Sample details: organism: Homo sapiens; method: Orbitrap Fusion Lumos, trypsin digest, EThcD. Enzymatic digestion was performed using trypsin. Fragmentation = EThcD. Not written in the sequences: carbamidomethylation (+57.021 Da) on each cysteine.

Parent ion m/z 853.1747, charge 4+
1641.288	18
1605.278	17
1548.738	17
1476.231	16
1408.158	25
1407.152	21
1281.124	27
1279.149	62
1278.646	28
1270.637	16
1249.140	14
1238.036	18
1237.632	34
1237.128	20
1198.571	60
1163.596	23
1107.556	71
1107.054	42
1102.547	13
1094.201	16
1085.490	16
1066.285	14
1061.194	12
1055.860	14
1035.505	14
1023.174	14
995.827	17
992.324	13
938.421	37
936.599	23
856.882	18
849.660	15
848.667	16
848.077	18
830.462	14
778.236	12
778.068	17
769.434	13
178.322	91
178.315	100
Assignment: NDLTYAENFLHM(+15.99)MFNTPCEIKPISPVLAK - tentative, 45% / NDLTYAENFLHMM(+15.99)FNTPCEIKPISPVLAK - tentative, 40%
Neutral mass: 3408.670 Da
Annotation for the first candidate:
ion	m/z
z19++ 13C	1107.556
c10	1198.571
z19++	1107.054
c8	938.421
z21++ 13C	1237.632
z9	936.599
z20++	1163.596
c23++	1407.152
z21++	1237.128
c20++	1238.036
c26++	1548.738
c27++	1605.278
c28+++	1094.201
precursor-H2O++++	848.667
c9	1085.490
y26+++	1023.174